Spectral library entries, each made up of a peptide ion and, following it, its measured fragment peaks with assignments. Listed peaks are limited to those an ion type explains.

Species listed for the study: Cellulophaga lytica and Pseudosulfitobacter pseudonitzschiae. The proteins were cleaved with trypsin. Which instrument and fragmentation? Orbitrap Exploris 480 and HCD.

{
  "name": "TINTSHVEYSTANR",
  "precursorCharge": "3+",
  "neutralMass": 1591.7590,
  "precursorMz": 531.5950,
  "Mz": [110.071, 136.076, 175.119, 187.144, 200.140, 215.139, 216.098, 225.097, 228.135, 360.196, 440.189, 461.248, 538.760, 548.279, 582.276, 632.800, 680.815, 681.309, 689.821, 711.343, 746.364, 840.386, 939.456, 1076.509, 1163.538],
  "abundance": [1183, 415, 875, 9999, 1818, 1481, 473, 467, 417, 846, 1000, 515, 1825, 1164, 1160, 960, 810, 1768, 5964, 1845, 627, 3848, 2776, 840, 549],
  "annotation": ["imm H", "imm Y", "y1+", "a2+", "int IN-CO", "b2+", "int NT", "int SH", "int IN", "y3+", "int NTSH", "y4+", "y9++", "y5+", "y10++", "y11++", "y12-H2O++", "y12-NH3++", "y12++", "y6+", "y13++", "y7+", "y8+", "y9+", "y10+"]
}
Match confidence: secure, 99%

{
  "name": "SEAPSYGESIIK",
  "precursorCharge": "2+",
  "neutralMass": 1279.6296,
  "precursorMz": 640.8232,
  "Mz": [129.102, 130.087, 136.076, 141.102, 147.113, 157.098, 169.096, 173.129, 185.092, 189.087, 201.124, 217.082, 260.196, 288.118, 460.317, 497.267, 532.784, 534.216, 646.378, 809.442, 896.476, 975.510, 993.526, 1064.562],
  "abundance": [1577, 578, 1294, 698, 1232, 478, 601, 372, 1014, 3332, 394, 9228, 594, 2018, 706, 9999, 1415, 714, 2641, 3110, 5278, 471, 8388, 2409],
  "annotation": ["y1-H2O+", "y1-NH3+", "imm Y", "int AP-CO", "y1+", "int PS-CO", "int AP", "int SI-CO", "int PS", "a2+", "int SI", "b2+", "y2+", "b3+", "y4+", "y9++", "y10++", "int PSYGE", "y6+", "y7+", "y8+", "y9-H2O+", "y9+", "y10+"]
}
Match confidence: secure, 99%

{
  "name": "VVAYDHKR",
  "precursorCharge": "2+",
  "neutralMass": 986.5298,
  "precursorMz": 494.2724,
  "Mz": [110.072, 136.076, 143.118, 171.113, 171.149, 175.119, 199.144, 270.181, 278.154, 303.214, 350.681, 359.686, 386.199, 395.204, 423.245, 435.733, 440.273, 444.738, 485.271, 485.761, 487.197, 538.279, 555.300, 718.364, 771.392, 772.377, 789.401, 813.428, 888.468],
  "abundance": [428, 1855, 354, 350, 5161, 925, 2416, 625, 137, 265, 206, 701, 605, 2954, 162, 366, 2096, 1745, 342, 313, 128, 139, 1411, 2605, 415, 481, 9999, 185, 1278],
  "annotation": ["imm H", "imm Y", "int VA-CO", "int VA", "a2+", "y1+", "b2+", "b3+", "y4++", "y2+", "y5-H2O++", "y5++", "y6-H2O++", "y6++", "y3-NH3+", "y7-H2O++", "y3+", "y7++", "p-H2O++", "p-NH3++", "int AYDH", "y4-NH3+", "y4+", "y5+", "y6-H2O+", "y6-NH3+", "y6+", "b7+", "y7+"]
}
Match confidence: secure, 99%

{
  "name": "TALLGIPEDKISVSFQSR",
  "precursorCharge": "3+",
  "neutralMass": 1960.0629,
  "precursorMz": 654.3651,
  "Mz": [145.097, 155.082, 173.092, 284.198, 286.177, 342.130, 456.284, 470.226, 583.312, 624.310, 687.853, 696.861, 723.382, 753.410, 781.913, 810.411, 838.456, 894.997, 923.502, 1051.597, 1166.634, 1295.658, 1392.718],
  "abundance": [1396, 328, 2446, 598, 2379, 697, 571, 1332, 941, 1483, 354, 9999, 730, 770, 2913, 3130, 2081, 752, 1551, 398, 755, 281, 996],
  "annotation": ["a2+", "b2-H2O+", "b2+", "int LLG", "b3+", "int PED", "b5+", "int PEDK", "int PEDKI", "y5+", "y12-H2O++", "y12++", "y6+", "y13++", "y14++", "y7+", "y15++", "y16++", "y8+", "y9+", "y10+", "y11+", "y12+"]
}
Match confidence: secure, 99%